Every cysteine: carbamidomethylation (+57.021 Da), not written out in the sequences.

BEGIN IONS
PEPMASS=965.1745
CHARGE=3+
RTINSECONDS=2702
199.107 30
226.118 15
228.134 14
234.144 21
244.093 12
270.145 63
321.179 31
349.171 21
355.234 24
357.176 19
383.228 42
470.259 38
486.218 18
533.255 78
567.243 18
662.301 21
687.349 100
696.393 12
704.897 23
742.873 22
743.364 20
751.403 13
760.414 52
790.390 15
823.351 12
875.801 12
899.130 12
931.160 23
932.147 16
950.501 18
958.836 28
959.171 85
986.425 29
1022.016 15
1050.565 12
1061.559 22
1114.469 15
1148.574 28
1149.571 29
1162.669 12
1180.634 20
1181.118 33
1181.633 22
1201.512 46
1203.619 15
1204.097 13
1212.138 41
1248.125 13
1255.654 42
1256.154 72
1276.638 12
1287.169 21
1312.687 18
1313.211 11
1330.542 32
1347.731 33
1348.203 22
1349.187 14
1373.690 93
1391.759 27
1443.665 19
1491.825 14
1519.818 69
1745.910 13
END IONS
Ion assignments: 199.107 is b2 | 226.118 is PQ internal | 234.144 is y2 | 270.145 is b3 | 321.179 is y3 | 355.234 is a4 | 383.228 is b4 | 470.259 is b5 | 533.255 is y5 | 662.301 is y6 | 687.349 is y13++ | 696.393 is b13++ | 742.873 is y14-NH3++ | 751.403 is b14-H2O++ | 760.414 is b14++ | 790.390 is y7 | 931.160 is y26+++ | 958.836 is precursor-H2O+++ | 959.171 is precursor-NH3+++ | 1061.559 is y10 | 1148.574 is y11 | 1149.571 is y11 13C | 1162.669 is b11 | 1180.634 is b22++ | 1203.619 is y22-NH3++ | 1212.138 is y22++ | 1255.654 is y23++ | 1256.154 is y23++ 13C | 1276.638 is y12 | 1373.690 is y13 | 1391.759 is b13 | 1491.825 is a14 | 1519.818 is b14
Leading candidate: TPALSPQRPLTTQQPQSGTLKEPDSSK with an M+1 precursor 90%
Calculated mass: 2891.4989 Da | Backbone bonds with an ion: 16 of 26 | Protein match: Synapsin-2 (Syn2, Q64332) | Organism: Mus musculus | Stretches of unproven order: P6-T11, T12-Q13, G18-L20, P23-D24, S26-K27

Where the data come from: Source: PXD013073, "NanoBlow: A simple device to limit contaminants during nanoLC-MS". Sampled organism(s): Mus musculus. The study tests a simple gas-curtain device (NanoBlow) that keeps contaminant ions out of the mass spectrometer inlet during nanoLC-MS. A mouse brain tryptic digest was injected repeatedly at two peptide loads to follow contaminant build-up and peptide identifications over many injections. Conditions of this sample: material: brain tryptic digest; dose: 100 ng peptide injected. The enzyme used for digestion was trypsin. The peptide ions were fragmented by HCD; the mass spectrometer was Q Exactive.